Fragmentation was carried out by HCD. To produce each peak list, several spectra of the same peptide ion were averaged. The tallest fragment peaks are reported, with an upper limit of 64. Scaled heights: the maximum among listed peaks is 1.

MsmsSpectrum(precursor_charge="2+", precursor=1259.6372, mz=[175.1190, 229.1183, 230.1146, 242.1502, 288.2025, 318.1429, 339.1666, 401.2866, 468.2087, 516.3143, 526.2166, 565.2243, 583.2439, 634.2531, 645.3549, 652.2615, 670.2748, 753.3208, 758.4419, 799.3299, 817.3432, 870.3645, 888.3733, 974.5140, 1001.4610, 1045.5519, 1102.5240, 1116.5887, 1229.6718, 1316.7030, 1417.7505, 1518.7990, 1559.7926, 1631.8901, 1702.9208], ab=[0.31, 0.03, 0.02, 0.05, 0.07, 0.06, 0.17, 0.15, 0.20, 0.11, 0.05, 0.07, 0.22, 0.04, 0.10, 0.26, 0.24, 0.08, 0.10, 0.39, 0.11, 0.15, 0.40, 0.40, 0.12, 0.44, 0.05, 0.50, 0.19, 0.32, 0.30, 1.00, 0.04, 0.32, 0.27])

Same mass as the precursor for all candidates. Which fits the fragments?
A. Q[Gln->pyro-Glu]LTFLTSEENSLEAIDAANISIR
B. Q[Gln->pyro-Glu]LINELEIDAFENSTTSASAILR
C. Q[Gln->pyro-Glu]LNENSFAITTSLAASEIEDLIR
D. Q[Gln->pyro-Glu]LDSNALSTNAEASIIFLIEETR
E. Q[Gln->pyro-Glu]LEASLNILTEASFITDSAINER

The answer is Q[Gln->pyro-Glu]LNENSFAITTSLAASEIEDLIR, option C. Matched b and y ions per candidate: 2 for A, 3 for B, 17 for C, 1 for D and 1 for E.

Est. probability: 99%
Fragment ions: 1518.7990 [y14], 1116.5887 [y10], 1045.5519 [y9], 974.5140 [y8], 799.3299 [b7-17], 1316.7030 [y12], 1631.8901 [y15], 175.1190 [y1], 1417.7505 [y13], 1702.9208 [y16], 652.2615 [b6-17], 468.2087 [b4], 1229.6718 [y11], 339.1666 [b3], 401.2866 [y3], 870.3645 [b8-17], 516.3143 [y4], 645.3549 [y5], 758.4419 [y6], 565.2243 [b5-17], 288.2025 [y2], 229.1183 [int(DL)], 230.1146 [int(AAS)]